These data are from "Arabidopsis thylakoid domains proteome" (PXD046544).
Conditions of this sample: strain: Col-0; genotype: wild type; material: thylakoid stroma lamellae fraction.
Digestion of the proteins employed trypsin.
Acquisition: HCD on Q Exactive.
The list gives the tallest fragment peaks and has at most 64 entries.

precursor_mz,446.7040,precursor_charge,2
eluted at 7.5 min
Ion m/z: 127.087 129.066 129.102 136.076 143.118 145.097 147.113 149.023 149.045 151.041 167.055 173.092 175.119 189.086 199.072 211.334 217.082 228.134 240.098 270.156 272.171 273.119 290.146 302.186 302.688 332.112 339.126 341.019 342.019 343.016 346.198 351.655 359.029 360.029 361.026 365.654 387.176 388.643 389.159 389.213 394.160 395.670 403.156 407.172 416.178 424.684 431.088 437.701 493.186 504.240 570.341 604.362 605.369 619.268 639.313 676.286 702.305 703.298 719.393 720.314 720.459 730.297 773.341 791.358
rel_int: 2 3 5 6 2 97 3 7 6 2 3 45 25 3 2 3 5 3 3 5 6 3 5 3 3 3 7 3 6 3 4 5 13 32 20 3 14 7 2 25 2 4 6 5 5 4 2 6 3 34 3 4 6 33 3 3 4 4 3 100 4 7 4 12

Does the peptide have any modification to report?
Negative.

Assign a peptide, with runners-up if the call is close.
TATDDVDR, probability 99%

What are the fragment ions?
145.097: a2
173.092: b2
175.119: y1
189.086: TD-CO internal
199.072: TD-H2O internal
217.082: TD internal
273.119: y2-NH3
290.146: y2
351.655: y6-H2O^2
387.176: y7-H2O^2
389.213: y3
437.701: p-H2O^2
504.240: y4
619.268: y5
702.305: y6-H2O
720.314: y6
773.341: y7-H2O
791.358: y7

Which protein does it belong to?
DUF7880 domain-containing protein (At2g26340, F4IUI9), residues 158 to 165 (shared; other genes: 1).